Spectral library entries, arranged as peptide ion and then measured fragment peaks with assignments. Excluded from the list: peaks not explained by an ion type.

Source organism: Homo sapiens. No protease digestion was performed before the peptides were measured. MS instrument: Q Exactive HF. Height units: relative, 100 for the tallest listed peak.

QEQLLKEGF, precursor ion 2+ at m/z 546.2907
84.045 43 imm(E-H2O)
84.081 25 imm(K-NH3)
86.097 88 imm(L/I)
101.071 53 a1
102.055 17 imm(E)
120.081 72 imm(F)
166.086 44 y1
223.108 21 y2
240.098 30 b2-H2O
241.082 40 b2-NH3
242.186 22 internal LK
258.108 28 b2
368.158 8 b3-H2O
369.141 100 b3-NH3
408.734 24 y7-H2O²⁺
426.235 22 b7-H2O²⁺
480.246 93 y4
482.225 10 b4-NH3
593.328 69 y5
706.411 13 y6
722.422 12 b6-H2O
817.445 31 y7-NH3
Conf.: 0.99

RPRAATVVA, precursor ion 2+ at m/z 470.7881
72.082 7 imm(V)
189.124 2 y2
461.783 2 prec-H2O²⁺
636.361 1 b6-NH3
653.383 1 b6
724.460 5 a7
735.427 3 b7-NH3
752.452 8 b7
784.470 1 y8
823.526 5 a8
851.521 9 b8
940.569 100 prec
Conf.: 0.99

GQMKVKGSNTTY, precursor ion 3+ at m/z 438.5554
104.053 5 imm(M)
136.076 80 imm(Y)
169.061 29 b2-NH3
182.082 100 y1
186.088 61 b2
260.143 6 internal MK
283.129 8 y2
317.129 6 b3
465.747 6 b9²⁺
544.291 10 b5
930.479 5 b9
1013.519 19 b10-H2O
Conf.: 0.99